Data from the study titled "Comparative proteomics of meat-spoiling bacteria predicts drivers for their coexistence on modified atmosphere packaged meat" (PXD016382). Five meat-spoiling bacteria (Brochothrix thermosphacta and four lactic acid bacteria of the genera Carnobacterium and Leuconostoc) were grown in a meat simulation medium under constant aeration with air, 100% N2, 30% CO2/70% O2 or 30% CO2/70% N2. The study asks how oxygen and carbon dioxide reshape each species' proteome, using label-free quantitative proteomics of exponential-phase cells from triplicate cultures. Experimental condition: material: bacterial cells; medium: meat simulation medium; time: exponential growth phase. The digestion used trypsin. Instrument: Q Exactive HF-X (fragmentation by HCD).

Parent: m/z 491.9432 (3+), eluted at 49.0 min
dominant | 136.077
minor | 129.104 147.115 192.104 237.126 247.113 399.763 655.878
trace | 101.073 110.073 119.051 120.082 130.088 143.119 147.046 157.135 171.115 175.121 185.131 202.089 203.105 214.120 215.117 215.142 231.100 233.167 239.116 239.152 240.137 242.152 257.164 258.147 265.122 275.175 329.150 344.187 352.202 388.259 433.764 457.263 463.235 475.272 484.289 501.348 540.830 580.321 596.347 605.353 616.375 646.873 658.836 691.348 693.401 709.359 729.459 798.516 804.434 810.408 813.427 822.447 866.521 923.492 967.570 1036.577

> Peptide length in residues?
12 residues in total.

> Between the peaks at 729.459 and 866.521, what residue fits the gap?
The gap amounts to 137.062; the matching residue is histidine (H) at residue mass 137.059.

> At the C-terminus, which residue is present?
K, lysine.

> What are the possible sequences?
1. YTELTHLDILQK	0.99

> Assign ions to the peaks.
101.073 [imm(Q)], 110.073 [imm(H)], 129.104 [y1-H2O], 130.088 [y1-NH3], 136.077 [imm(Y)], 147.115 [y1], 203.105 [TE-CO internal], 215.142 [LT internal], 231.100 [TE internal], 237.126 [a2], 239.116 [TH internal], 242.152 [LQ internal], 247.113 [b2-H2O], 257.164 [y2-H2O], 258.147 [y2-NH3], 265.122 [b2], 275.175 [y2], 344.187 [TEL internal], 352.202 [LTH internal], 388.259 [y3], 433.764 [y7(2+)], 484.289 [y8(2+)], 501.348 [y4], 540.830 [y9(2+)], 596.347 [y10-H2O(2+)], 605.353 [y10(2+)], 616.375 [y5], 646.873 [y11-H2O(2+)], 655.878 [y11(2+)], 729.459 [y6], 866.521 [y7], 967.570 [y8]

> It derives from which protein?
Uridylate kinase (pyrH, A0ABS7V3X4, Leuconostoc gelidum), residues 182 to 193.

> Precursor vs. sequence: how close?
Error +13.7 ppm vs. calculated m/z 491.9364.